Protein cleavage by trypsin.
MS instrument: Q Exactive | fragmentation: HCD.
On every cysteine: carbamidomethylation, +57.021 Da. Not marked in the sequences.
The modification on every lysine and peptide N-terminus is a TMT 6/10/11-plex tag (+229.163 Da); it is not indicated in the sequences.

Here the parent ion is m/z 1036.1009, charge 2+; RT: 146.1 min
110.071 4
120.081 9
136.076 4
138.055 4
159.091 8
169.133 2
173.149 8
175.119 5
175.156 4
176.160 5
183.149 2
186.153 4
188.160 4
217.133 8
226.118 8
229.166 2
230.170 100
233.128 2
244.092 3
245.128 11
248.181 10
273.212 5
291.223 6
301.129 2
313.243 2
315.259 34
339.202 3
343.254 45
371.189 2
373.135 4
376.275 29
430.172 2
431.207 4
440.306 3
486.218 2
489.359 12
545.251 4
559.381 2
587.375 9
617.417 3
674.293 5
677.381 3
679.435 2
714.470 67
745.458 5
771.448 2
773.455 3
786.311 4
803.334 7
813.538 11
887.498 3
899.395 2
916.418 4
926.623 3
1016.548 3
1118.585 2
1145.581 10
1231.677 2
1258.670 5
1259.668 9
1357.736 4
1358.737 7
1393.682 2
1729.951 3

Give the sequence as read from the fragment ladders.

Precursor: m/z 1036.1009; charge: 2+; neutral mass: 2070.187 Da.

Take water plus a proton (19.018) as the start and read the y series from the C-terminus:
y1 376.275: +357.257 = K(+229.16)
y2 489.359: +113.084 = L/I
y3 617.417: +128.058 = Q
y4 714.470: +97.053 = P
y5 813.538: +99.068 = V
y6 926.623: +113.085 = L/I
How far from the last y ion to MH+? 1144.57 = unidentified residues

Here is the b series, read from the N-terminus and starting from a proton (1.007):
b1 343.254: +342.247 = L/I with the terminal +229.16
b2 440.306: +97.052 = P
b3 587.375: +147.069 = F
b4 773.455: +186.080 = W
b5 887.498: +114.043 = N
b6 1016.548: +129.050 = E
b7 1145.581: +129.033 = E
b8 1258.670: +113.089 = L/I
b9 1357.736: +99.066 = V

Sequence matched: LPFWNEEIVPQIK (theoretical mass 2070.192 Da). The steps do not tell L from I, so the letters chosen there are not shown by the ladders.

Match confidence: 0.99
Peak annotations:
376.28,y1 +K
489.36,y2 +I
617.42,y3 +Q
714.47,y4 +P
813.54,y5 +V
926.62,y6 +I
343.25,b1 +L
440.31,b2 +P
587.38,b3 +F
773.46,b4 +W
887.50,b5 +N
1016.55,b6 +E
1145.58,b7 +E
1258.67,b8 +I
1357.74,b9 +V
315.26,a1
559.38,a3
745.46,a4
217.13,internal PF-28
226.12,internal PQ
244.09,internal NE
245.13,internal PF
301.13,internal WN
339.20,internal PQI
373.14,internal NEE
430.17,internal WNE
431.21,internal PFW
486.22,internal NEEI
545.25,internal PFWN
674.29,internal PFWNE
803.33,internal PFWNEE
120.08,F immonium
159.09,W immonium
230.17,tag ion